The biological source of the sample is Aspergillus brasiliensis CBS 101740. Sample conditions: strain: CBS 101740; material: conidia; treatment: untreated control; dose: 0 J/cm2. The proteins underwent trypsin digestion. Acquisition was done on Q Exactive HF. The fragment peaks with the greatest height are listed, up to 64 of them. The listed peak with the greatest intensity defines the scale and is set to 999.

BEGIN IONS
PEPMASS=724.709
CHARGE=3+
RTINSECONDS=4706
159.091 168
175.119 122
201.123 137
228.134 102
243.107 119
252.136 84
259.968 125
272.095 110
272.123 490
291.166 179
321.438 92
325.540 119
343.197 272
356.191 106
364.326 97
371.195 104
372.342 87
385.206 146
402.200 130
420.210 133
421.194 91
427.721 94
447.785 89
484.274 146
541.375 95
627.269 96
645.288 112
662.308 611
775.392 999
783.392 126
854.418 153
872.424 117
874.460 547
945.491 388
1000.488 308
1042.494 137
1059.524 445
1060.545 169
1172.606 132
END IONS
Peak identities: y3 +SGK at 291.166, y4 +E at 420.210, y6 +NQ at 662.308, y7 +I at 775.392, y8 +V at 874.460, y9 +A at 945.491, y10 +N at 1059.524, y11 +I at 1172.606, b3 +VGD at 272.123, b4 +V at 371.195, b5 +L at 484.274, b9 at 872.424, b10 +Q at 1000.488, y4-H2O at 402.200, y6-NH3 at 645.288, b8-H2O at 783.392, b9-H2O at 854.418, a4 at 343.197, int. IN at 228.134, int. NQ at 243.107, int. QIN at 356.191, int. GDVL at 385.206
Likeliest peptide: VGDVLDTTAQINAVINQESGK (99%)
Elemental formula: C91H154N26O35
Calculated monoisotopic mass: 2171.1070 Da
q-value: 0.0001
Neutral mass: 2171.105 Da
Order not shown by the fragments: V1-D3, D6-A9, N16-Q17, S19-K21